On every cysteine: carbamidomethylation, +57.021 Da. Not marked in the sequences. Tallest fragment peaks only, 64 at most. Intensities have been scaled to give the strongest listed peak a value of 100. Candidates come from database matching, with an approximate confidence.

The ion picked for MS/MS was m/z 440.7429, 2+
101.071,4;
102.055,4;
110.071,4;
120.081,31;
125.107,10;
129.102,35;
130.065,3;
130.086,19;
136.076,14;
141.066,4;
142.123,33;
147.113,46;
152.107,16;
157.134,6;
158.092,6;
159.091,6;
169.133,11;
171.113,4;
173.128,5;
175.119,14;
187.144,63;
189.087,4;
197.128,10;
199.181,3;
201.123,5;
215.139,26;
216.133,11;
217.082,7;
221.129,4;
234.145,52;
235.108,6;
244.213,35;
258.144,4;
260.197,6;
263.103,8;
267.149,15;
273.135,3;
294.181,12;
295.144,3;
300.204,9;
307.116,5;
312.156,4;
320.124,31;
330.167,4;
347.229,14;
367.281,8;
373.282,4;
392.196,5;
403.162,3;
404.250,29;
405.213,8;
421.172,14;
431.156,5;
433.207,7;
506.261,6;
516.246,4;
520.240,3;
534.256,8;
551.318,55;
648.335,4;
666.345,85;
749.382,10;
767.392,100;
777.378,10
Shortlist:
1. LTDFGLSK - 50%
2. ITDFGLSK - 50%
Peak assignments for the first candidate:
  147.113 y1
  234.145 y2
  347.229 y3
  404.250 y4
  551.318 y5
  666.345 y6
  767.392 y7
  215.139 b2
  330.167 b3
  534.256 b5
  129.102 y1-H2O
  130.086 y1-NH3
  216.133 y2-H2O
  648.335 y6-H2O
  749.382 y7-H2O
  197.128 b2-H2O
  312.156 b3-H2O
  516.246 b5-H2O
  187.144 a2
  506.261 a5
  171.113 GL internal
  173.128 LS-CO internal
  189.087 TD-CO internal
  201.123 LS internal
  217.082 TD internal
  235.108 DF-CO internal
  258.144 GLS internal
  263.103 DF internal
  320.124 DFG internal
  405.213 FGLS internal
  421.172 TDFG internal
  433.207 DFGL internal
  120.081 imm. F

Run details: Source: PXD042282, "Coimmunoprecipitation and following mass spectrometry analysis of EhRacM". Sample source (organism): Entamoeba histolytica HM-1:IMSS. DSP crosslinking, anti-HA agarose immunoprecipitation, HA-peptide elution; SP3 cleanup, reduction/alkylation, on-bead trypsin digestion; nanoLC C18 reverse-phase, Orbitrap Fusion Lumos DDA with HCD; Mascot/Scaffold search. Conditions of this sample: strain: HM-1:IMSS; material: trophozoites; genotype: empty vector (pEhEx-HA mock); treatment: DSP crosslinking; medium: BIS medium; extract: anti-HA co-immunoprecipitation eluate. Protease for the digest: trypsin. Instrument | Orbitrap Fusion Lumos.